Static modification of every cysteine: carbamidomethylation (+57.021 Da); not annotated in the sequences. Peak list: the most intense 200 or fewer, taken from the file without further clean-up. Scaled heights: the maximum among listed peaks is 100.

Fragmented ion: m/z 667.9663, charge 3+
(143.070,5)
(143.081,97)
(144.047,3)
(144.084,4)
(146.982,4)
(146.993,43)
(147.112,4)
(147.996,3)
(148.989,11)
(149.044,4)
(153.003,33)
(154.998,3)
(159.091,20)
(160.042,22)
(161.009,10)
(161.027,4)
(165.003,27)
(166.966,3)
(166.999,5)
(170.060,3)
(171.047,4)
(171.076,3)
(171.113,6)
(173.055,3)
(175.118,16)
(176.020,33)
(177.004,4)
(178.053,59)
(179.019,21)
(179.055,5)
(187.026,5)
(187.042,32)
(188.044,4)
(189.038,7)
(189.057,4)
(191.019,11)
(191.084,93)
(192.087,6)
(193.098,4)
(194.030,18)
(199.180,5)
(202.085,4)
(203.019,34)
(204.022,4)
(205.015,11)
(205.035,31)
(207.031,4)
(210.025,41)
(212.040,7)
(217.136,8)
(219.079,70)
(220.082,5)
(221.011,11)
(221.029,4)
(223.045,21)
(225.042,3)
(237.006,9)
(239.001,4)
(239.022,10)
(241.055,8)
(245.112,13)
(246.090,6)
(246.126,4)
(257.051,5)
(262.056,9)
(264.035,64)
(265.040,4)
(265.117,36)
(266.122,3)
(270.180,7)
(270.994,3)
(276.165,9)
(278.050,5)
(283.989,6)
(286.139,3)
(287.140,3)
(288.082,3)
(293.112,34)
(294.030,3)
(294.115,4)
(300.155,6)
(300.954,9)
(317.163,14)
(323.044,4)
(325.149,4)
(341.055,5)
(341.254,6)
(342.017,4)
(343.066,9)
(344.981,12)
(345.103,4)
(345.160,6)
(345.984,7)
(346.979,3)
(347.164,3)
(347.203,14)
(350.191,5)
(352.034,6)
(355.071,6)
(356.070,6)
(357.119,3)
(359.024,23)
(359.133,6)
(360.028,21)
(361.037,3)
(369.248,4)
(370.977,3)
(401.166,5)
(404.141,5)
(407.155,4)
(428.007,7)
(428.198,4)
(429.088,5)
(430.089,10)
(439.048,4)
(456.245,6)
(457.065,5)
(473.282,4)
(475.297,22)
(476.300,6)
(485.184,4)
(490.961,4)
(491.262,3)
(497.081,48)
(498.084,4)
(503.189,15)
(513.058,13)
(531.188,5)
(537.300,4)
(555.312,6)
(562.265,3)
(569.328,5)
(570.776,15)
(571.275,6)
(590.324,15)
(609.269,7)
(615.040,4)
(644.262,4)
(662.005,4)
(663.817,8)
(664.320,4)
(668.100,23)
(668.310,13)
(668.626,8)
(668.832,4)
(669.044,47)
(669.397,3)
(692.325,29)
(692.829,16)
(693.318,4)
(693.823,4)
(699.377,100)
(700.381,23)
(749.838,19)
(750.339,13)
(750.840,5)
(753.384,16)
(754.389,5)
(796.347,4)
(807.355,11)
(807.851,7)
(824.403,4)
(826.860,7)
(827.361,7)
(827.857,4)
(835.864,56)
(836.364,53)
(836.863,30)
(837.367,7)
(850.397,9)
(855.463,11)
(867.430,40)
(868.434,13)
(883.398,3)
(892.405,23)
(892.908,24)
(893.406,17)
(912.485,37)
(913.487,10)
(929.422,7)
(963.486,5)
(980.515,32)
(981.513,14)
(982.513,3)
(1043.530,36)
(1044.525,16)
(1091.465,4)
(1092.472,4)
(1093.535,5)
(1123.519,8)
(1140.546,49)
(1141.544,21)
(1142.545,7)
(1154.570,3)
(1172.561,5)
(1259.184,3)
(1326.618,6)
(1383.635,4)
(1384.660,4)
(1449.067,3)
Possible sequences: {"SMIGDDGWCLNYDKATR": "99%"}
Mods: only the fixed ones; Calculated monoisotopic mass: 2000.8720 Da; Explained intensity: 35%; Backbone bonds with an ion: 15 of 16; Neutral mass: 2000.877 Da
Assigned peaks: 191.084 is a2; 219.079 is b2; 835.864 is y14++; 836.364 is y14++ M+1; 1140.546 is y9; 867.430 is y7; 980.515 is y8; 836.863 is y14++ M+2; 692.325 is y11++; 892.908 is y15++ M+1; 892.405 is y15++; 475.297 is y4; 1141.544 is y9 M+1; 159.091 is Imm-W; 749.838 is y12++; 893.406 is y15++ M+2; 753.384 is y6; 692.829 is y11++ M+1; 175.118 is y1; 590.324 is y5; 570.776 is y9++; 347.203 is y3; 981.513 is y8 M+1; 750.339 is y12++ M+1; 868.434 is y7 M+1; 807.355 is y13++; 276.165 is y2; 850.397 is y7-NH3; 663.817 is y10++; 1123.519 is y9-NH3; 1142.545 is y9 M+2; 837.367 is y14++ M+3; 826.860 is y14-H2O++; 827.361 is y14-H2O++ M+1; 807.851 is y13++ M+1; 192.087 is a2 M+1; 476.300 is y4 M+1; 359.133 is int. DGW; 571.275 is y9++ M+1; 1326.618 is y10; 220.082 is b2 M+1; 404.141 is int. GWC; 401.166 is int. IGDD; 963.486 is y8-NH3; 754.389 is y6 M+1; 750.840 is y12++ M+2; 664.320 is y10++ M+1; 1383.635 is y11; 1384.660 is y11 M+1; 345.103 is int. GDDG; 827.857 is y14-H2O++ M+2; 883.398 is y15-H2O++; 286.139 is int. IGD; 982.513 is y8 M+2; 288.082 is int. GDD; 562.265 is y9-NH3++

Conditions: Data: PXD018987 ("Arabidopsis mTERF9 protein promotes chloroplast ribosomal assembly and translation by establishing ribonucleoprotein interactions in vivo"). Sample source (organism): Arabidopsis thaliana. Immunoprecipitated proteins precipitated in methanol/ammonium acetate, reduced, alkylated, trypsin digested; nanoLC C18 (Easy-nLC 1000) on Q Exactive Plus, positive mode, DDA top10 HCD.